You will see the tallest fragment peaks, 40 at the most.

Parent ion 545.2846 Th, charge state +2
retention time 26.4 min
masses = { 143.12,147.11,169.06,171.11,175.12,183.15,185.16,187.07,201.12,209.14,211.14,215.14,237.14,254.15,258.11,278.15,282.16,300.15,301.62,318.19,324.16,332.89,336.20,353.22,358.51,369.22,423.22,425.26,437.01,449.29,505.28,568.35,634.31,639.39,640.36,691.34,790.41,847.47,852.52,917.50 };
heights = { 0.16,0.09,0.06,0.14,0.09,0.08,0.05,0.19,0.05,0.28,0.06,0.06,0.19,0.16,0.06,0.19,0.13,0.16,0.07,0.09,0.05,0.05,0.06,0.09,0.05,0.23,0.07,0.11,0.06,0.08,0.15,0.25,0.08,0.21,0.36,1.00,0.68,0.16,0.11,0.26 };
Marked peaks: y(1) 147.11 | y(2) 278.15 | y(5) 505.28 | y(6) 634.31 | y(7) 691.34 | y(8) 790.41 | b(2) 187.07 | b(3) 300.15 | b(2)-H2O 169.06 | int(GI-CO) 143.12 | int(GI) 171.11 | int(GEA) 258.11
Call: EGIVGEAGVMK [very high]
Modified residues: none
Theoretical neutral mass: 1088.5536 Da
Mass error: +1.0 ppm
Order not shown by the fragments: E1-G2, A7-V9

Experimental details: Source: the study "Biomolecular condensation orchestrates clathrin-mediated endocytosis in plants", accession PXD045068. Source species: Arabidopsis thaliana. Sample conditions: strain: PSB-D; material: cell suspension culture. Protein cleavage by trypsin. These spectra were measured on Q Exactive.